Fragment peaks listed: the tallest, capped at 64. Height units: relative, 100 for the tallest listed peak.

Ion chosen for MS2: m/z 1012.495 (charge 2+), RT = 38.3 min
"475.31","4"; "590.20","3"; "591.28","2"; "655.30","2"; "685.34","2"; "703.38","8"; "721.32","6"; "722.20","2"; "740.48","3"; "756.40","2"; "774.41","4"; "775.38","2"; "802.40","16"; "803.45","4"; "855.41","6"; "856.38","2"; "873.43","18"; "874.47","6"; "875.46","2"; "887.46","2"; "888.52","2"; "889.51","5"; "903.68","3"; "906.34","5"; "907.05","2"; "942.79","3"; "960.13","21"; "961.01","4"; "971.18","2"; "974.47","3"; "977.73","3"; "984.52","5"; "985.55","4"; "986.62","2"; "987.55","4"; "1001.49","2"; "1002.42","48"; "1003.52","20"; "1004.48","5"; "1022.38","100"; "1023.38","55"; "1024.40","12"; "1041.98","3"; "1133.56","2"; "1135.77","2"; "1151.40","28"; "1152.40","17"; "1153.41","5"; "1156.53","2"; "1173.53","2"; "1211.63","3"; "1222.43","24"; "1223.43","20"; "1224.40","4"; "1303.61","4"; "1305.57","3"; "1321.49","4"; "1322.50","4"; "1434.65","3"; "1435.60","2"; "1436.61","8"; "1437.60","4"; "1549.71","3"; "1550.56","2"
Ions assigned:
mz,ion
590.20,y5
685.34,b6-H2O
703.38,b6
721.32,y6
722.20,y6 M+1
774.41,a7
802.40,b7
803.45,b7 M+1
855.41,b8-H2O
873.43,b8
874.47,b8 M+1
906.34,y16^2
974.47,a9
984.52,b9-H2O
985.55,b9-H2O M+1
1002.42,b9
1022.38,y9
1023.38,y9 M+1
1151.40,y10
1152.40,y10 M+1
1156.53,b11
1222.43,y11
1223.43,y11 M+1
1321.49,y12
1322.50,y12 M+1
1434.65,b13
1435.60,b13 M+1
1436.61,y13
1437.60,y13 M+1
Plausible peptides:
1. VLFDLDVAEPGFMDSVNR: 99%
PTMs: none | Matched intensity: 74% | Measured neutral mass: 2022.975 Da | Stretches of unproven order: V1-L2, F3-L5, P10-G11, D14-R18

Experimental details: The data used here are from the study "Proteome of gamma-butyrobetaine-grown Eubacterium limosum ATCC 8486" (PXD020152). The sample derives from Eubacterium limosum. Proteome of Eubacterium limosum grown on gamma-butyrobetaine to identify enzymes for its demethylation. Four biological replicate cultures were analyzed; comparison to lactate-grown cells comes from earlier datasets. Experimental condition: strain: ATCC 8486; genome: CP019962.1; material: cells; treatment: gamma-butyrobetaine as growth substrate; dose: 50 mM; medium: defined anaerobic low salt medium. The proteins had been digested by trypsin. Instrument | Orbitrap Fusion. The fragment scans are low resolution (about ±0.5 m/z).